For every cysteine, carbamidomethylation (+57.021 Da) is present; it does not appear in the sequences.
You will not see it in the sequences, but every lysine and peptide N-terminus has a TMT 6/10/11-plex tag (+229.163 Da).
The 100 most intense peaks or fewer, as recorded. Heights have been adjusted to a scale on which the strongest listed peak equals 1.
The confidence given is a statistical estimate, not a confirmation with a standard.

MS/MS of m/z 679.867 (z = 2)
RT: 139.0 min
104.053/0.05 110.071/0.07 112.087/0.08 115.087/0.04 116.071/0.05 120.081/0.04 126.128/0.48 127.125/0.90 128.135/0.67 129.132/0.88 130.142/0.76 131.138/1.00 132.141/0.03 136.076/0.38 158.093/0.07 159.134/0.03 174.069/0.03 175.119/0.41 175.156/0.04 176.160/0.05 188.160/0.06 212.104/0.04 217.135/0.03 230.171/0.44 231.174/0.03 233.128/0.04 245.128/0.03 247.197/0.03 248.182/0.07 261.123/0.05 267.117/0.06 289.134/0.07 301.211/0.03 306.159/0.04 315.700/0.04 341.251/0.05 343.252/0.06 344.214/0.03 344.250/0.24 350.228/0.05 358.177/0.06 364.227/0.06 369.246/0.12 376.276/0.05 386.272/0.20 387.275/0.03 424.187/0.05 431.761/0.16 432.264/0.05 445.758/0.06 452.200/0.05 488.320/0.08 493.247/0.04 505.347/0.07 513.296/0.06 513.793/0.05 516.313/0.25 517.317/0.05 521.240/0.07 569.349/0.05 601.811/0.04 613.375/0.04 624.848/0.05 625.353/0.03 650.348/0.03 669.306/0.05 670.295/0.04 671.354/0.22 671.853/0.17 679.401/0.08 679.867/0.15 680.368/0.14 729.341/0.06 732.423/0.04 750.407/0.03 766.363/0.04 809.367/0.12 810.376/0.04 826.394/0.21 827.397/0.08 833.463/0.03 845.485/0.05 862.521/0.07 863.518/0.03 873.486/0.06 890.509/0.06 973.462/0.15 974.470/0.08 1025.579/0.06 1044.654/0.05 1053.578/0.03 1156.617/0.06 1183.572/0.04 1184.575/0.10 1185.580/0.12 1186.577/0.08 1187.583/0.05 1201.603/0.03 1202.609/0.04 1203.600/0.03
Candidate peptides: {"RFPPYYMR": 0.99}
Modifications: only the fixed ones | Molecular formula: C62[13C]4H96N15[15N]O13S | Explained intensity: 76% | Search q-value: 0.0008 | From protein: Y-box-binding protein 1 (Ybx1, P62960) | Residues: 190-197 | Protein's organism: Mus musculus | Precursor neutral mass: 1357.719 Da
Peak annotations:
ion	m/z
immonium M	104.053
immonium R-NH3	112.087
immonium F	120.081
reporter ion	126.128
reporter ion	127.125
reporter ion	128.135
reporter ion	129.132
reporter ion	130.142
reporter ion	131.138
reporter ion isotope	132.141
immonium Y	136.076
y_1-NH3	158.093
y_1	175.119
internal FP-CO	217.135
tag ion	230.171
tag ion isotope	231.174
internal PY-CO	233.128
internal FP	245.128
internal PY	261.123
y_2-NH3	289.134
y_2	306.159
internal PPY	358.177
b_4++	364.227
b_1	386.272
b_1 isotope	387.275
internal PYY	424.187
b_5++	445.758
y_3-NH3	452.200
a_2	505.347
b_2-NH3	516.313
b_2-NH3 isotope	517.317
internal PPYY	521.240
precursor-NH3++	671.354
precursor-NH3++ isotope	671.853
precursor++	679.867
precursor++ isotope	680.368
y_5	729.341
y_6-NH3	809.367
y_6-NH3 isotope	810.376
y_6	826.394
y_6 isotope	827.397
a_5	862.521
a_5 isotope	863.518
b_5-NH3	873.486
b_5	890.509
y_7	973.462
y_7 isotope	974.470
a_6	1025.579
b_6	1053.578

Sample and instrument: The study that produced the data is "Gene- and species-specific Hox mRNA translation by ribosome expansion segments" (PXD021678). Biological source: Mus musculus. The study asks how a stem-loop in the 5' UTR of mouse Hoxa9 mRNA recruits ribosomes through rRNA expansion segment ES9S. RNA-protein complexes were pulled down with 4xS1m-aptamer fusion RNAs (Hoxa9 elements P3 and P4 in C3H/10T1/2 cell lysate; Hoxa9 IRES180 and an unrelated viral IRES in E11.5 embryo lysate) against an aptamer-only control, and quantified by TMT 6plex. The sample: strain: C3H/10T1/2; material: cell lysate; extract: 4xS1m aptamer RNA pulldown, RNase A eluate. Proteolysis was carried out with trypsin. The fragmentation method was HCD, and the measurements were made on LTQ Orbitrap Elite.